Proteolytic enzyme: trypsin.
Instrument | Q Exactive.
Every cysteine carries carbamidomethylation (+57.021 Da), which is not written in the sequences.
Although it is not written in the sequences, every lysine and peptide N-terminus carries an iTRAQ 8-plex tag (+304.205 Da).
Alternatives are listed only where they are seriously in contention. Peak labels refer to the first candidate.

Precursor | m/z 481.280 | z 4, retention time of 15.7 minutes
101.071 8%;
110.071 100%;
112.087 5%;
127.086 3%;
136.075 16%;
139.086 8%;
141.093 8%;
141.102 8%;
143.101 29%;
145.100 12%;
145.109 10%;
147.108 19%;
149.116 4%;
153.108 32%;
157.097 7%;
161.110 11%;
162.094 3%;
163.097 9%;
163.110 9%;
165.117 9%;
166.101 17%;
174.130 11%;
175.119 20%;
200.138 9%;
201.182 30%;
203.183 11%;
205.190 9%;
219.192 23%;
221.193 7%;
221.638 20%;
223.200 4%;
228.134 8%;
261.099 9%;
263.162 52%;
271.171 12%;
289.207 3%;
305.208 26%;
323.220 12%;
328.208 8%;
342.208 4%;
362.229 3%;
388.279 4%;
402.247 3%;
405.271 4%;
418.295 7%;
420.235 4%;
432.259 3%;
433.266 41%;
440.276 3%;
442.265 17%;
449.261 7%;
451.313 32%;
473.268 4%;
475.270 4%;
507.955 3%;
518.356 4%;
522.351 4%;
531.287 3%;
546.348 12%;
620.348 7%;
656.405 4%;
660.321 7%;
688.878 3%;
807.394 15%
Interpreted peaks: 175.119 -> y1, 402.247 -> y3, 531.287 -> y4, 660.321 -> y5, 807.394 -> y6, 620.348 -> y7^2+, 688.878 -> y8^2+, 433.266 -> b1, 546.348 -> b2, 342.208 -> b3^2+, 405.271 -> a1, 518.356 -> a2, 101.071 -> imm. Q, 110.071 -> imm. H, 112.087 -> imm. R-NH3, 305.208 -> whole tag
First choice: QIHKFEELNR (99%)
Modified residues: only the fixed ones
Calculated mass: 1921.0995 Da
Share of listed intensity explained: 33%
Bonds covered: 8 of 9
Precursor neutral mass: 1921.091 Da